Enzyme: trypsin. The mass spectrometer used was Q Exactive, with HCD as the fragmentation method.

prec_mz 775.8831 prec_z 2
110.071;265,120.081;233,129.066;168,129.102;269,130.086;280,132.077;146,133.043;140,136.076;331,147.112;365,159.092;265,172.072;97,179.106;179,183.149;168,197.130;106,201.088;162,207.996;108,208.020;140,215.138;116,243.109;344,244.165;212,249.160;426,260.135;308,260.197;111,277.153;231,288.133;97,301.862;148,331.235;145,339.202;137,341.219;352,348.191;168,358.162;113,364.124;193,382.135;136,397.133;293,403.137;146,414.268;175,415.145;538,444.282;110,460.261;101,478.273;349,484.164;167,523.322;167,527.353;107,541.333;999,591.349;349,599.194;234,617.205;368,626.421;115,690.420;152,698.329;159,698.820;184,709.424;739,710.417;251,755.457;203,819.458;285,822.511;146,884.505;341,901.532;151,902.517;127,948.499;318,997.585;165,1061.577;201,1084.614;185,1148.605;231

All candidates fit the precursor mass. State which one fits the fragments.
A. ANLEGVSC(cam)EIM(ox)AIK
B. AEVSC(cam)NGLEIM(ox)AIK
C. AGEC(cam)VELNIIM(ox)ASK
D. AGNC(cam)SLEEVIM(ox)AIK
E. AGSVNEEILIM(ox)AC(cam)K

Candidate D.

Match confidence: high
Fragment matches: b2+ at 129.066, y1-H2O+ at 129.102, y1-NH3+ at 130.086, imm(C(cam)) at 133.043, y1+ at 147.112, b3+ at 243.109, y2+ at 260.197, y3+ at 331.235, b4+ at 403.137, y4-CH4SO+ at 414.268, y4+ at 478.273, y5-CH4SO+ at 527.353, y5+ at 591.349, y6-CH4SO+ at 626.421, y6+ at 690.420, y7+ at 819.458, y8-CH4SO+ at 884.505, y8+ at 948.499, y9-CH4SO+ at 997.585, y9+ at 1061.577, y10-CH4SO+ at 1084.614, y10+ at 1148.605